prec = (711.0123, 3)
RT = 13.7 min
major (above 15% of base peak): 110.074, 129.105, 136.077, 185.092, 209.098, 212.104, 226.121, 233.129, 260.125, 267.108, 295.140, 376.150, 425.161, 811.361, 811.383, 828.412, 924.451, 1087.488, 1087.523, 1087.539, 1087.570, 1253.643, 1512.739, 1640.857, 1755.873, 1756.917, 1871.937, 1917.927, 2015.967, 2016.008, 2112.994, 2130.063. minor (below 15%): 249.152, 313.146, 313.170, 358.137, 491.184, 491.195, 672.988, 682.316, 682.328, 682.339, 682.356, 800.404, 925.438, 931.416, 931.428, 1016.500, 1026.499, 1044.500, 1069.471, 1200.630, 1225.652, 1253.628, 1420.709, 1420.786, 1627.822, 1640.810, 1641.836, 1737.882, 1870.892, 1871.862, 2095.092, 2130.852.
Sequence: DPYDKPNTIYIERHEPSG 99%
Formula: C94H139N25O32; Monoisotopic mass: 2130.0018 Da; Share of listed intensity explained: 46%; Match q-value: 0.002; Source protein: Sortilin-related receptor (SORL1, Q92673); Position in protein: 256-273; Organism: Homo sapiens; Order not fixed by the main ion series: P2-Y3, P6-T8, R13-E15, P16-G18
Assignments: 110.074 (imm. H); 136.077 (imm. Y); 185.092 (a2); 212.104 (int(PN)); 260.125 (y3); 267.108 (int(HE)); 358.137 (b3-H2O); 376.150 (b3); 491.184 (b4); 682.328 (y6); 811.361 (y7); 924.451 (y8); 931.416 (b8); 1016.500 (a9); 1026.499 (b9-H2O); 1044.500 (b9); 1087.523 (y9); 1512.739 (y13); 1640.857 (y14); 1737.882 (y15-H2O); 1755.873 (y15); 1871.862 (b15); 2015.967 (y17)

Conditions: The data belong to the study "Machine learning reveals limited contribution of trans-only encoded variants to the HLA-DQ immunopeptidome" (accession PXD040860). Sample organism: Homo sapiens. Conditions of this sample: run type: fraction series; strain: IHW09100; material: HLA-homozygous B lymphoblastoid cells; medium: RPMI with 15% fetal bovine serum and sodium pyruvate; extract: HLA-DQ-bound peptides (SPVL3 antibody affinity eluate); fraction: RP-HPLC fraction 18. The peptides were not produced by a protease digestion step. Run on TripleTOF 5600.